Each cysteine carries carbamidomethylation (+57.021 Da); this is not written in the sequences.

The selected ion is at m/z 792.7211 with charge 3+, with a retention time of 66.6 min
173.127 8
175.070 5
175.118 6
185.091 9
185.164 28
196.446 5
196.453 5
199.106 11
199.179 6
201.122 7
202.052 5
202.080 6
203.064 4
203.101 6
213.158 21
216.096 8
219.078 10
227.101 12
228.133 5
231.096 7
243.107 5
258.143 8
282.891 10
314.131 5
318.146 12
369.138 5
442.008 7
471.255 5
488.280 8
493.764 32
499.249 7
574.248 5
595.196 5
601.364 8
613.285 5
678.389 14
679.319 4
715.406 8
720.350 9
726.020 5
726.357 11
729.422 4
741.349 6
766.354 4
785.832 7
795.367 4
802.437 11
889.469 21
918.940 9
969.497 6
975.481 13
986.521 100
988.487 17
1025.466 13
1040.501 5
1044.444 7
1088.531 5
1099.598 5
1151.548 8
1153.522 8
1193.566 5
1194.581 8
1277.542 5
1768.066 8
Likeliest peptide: VITETDNSDSSQLPSSNLNQVK (prob. 90%)
Modifications: none | Protein: Protein kinase C (PRKCA, A0A671UE76) | Residues: 330-351 | Residues whose order the peaks leave open: V1-I2, T3-Q12, N19-K22
Marked peaks:
ion	m/z
y4	488.280
y5	601.364
y6	715.406
y7	802.437
y8	889.469
y9	986.521
y9++	493.764
y10	1099.598
b2	213.158
b12	1277.542
y4-NH3	471.255
y9-NH3	969.497
b10-H2O	1044.444
a2	185.164
internal-SS	175.070
internal-PS	185.091
internal-NS	202.080
internal-SD	203.064
internal-TE-CO	203.101
internal-SQ	216.096
internal-NL	228.133
internal-TE	231.096
internal-NQ	243.107
internal-PSSNL	499.249

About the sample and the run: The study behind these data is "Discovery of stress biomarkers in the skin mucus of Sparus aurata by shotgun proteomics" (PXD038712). The sample is from Sparus aurata. The sample: material: skin mucus; treatment: hypoxia. The digesting enzyme was trypsin. Mass spectrometer: Q Exactive.